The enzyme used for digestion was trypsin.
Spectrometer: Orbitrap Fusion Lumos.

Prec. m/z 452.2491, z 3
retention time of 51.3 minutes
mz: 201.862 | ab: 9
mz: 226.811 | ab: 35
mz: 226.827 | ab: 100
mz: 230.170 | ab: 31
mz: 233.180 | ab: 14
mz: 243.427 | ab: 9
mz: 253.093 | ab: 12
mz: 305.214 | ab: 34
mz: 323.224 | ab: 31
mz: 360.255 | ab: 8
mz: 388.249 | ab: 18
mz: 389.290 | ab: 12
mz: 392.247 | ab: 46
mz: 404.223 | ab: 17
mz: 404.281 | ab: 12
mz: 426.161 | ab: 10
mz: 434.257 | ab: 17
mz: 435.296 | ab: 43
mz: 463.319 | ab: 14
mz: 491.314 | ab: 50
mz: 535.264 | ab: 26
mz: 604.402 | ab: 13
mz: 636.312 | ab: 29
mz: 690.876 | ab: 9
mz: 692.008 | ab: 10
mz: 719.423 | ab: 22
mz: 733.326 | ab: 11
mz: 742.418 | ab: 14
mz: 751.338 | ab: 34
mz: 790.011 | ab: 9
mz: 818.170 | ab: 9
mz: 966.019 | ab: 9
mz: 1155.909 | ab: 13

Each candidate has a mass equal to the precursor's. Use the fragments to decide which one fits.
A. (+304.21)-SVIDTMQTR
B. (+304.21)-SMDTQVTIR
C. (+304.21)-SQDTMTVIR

Best fit: A
b and y ion matches: 8 for A, 1 for B and 1 for C.

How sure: high, 99%
Annotation:
305.214,whole tag
392.247,b1
404.223,y3
463.319,a2
491.314,b2
535.264,y4
604.402,b3
636.312,y5
719.423,b4
733.326,y6-H2O
751.338,y6